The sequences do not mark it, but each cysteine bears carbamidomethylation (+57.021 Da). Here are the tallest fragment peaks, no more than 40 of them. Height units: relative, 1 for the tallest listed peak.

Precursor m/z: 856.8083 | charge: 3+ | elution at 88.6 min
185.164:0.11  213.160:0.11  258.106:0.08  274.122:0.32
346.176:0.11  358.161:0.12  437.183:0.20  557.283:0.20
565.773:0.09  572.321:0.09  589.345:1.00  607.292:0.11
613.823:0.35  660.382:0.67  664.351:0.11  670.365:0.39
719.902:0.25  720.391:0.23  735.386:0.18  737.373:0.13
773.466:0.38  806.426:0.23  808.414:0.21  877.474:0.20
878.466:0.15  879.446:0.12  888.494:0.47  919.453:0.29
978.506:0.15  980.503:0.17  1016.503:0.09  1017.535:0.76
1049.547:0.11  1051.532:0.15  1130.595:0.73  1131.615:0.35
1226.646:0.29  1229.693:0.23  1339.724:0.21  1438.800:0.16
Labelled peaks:
589.345 → y5
1017.535 → y9
660.382 → y6
888.494 → y8
670.365 → b12 2+
773.466 → y7
613.823 → b11 2+
919.453 → b8
1226.646 → b11
719.902 → b13 2+
1229.693 → y11
1339.724 → b12
557.283 → b10 2+
1438.800 → b13
358.161 → internal-IED
213.160 → internal-LV
185.164 → internal-LV-CO
1016.503 → b9
572.321 → y5-NH3
Best hit: GLFTQKEDPPLLVIEDLAPLGFR (99%)
Modifications: none | Theoretical neutral mass: 2567.3999 Da | Explained intensity: 60% | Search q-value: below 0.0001 | Protein: CHK kinase-like domain-containing protein (100115890, A0A7M7QF70) | Measured neutral mass: 2567.403 Da
Probably co-isolated: LCYVALDFEQEM[Oxidation]ATAAASTSLEK [z=3] - b2 274.122, b3 437.183, b5 607.292, y6 664.351, y7 735.386, y8 806.426, y10 978.506, y11 1049.547

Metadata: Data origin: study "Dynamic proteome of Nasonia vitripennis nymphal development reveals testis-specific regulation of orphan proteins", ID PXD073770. Sampled organism(s): Nasonia vitripennis. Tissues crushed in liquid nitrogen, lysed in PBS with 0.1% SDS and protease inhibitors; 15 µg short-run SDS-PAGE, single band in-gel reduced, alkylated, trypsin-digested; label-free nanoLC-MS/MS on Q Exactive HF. Peptides were generated by digestion with trypsin. Data were collected on Q Exactive HF.